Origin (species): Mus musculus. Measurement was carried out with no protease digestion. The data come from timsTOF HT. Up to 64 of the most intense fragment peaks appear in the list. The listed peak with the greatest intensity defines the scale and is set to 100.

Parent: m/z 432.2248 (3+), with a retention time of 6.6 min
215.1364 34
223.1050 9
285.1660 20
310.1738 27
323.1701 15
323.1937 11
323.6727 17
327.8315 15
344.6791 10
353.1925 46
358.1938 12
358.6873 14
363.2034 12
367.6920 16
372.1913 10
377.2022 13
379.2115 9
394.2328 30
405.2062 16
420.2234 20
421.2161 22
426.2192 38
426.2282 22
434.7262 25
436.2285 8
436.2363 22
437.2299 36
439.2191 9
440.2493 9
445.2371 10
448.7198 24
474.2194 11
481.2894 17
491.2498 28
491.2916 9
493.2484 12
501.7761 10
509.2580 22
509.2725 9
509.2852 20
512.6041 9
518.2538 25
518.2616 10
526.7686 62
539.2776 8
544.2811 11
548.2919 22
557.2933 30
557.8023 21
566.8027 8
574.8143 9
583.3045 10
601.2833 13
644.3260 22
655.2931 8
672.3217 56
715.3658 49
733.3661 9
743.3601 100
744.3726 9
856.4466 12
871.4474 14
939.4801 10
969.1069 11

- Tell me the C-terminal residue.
  It is tyrosine (Y).

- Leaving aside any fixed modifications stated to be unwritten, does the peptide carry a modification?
  Modifications to report: none.

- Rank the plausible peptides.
  EIAGRHSYAKY
Reliability: firm, 99%

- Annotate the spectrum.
  a2 at 215.1364 | int AGR at 285.1660 | y2 at 310.1738 | b6-H2O++ at 323.6727 | y3-H2O at 363.2034 | parent-H2O+++ at 426.2192 | b8-H2O++ at 448.7198 | y8++ at 491.2498 | b9++ at 493.2484 | b5-H2O at 509.2852 | y9-NH3++ at 518.2538 | y9++ at 526.7686 | y4 at 544.2811 | b10-H2O++ at 548.2919 | b10++ at 557.2933 | y10++ at 583.3045 | b7-H2O at 733.3661

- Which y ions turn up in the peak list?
  y2, y4, y8, y9 and y10.

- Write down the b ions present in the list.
  b9 and b10.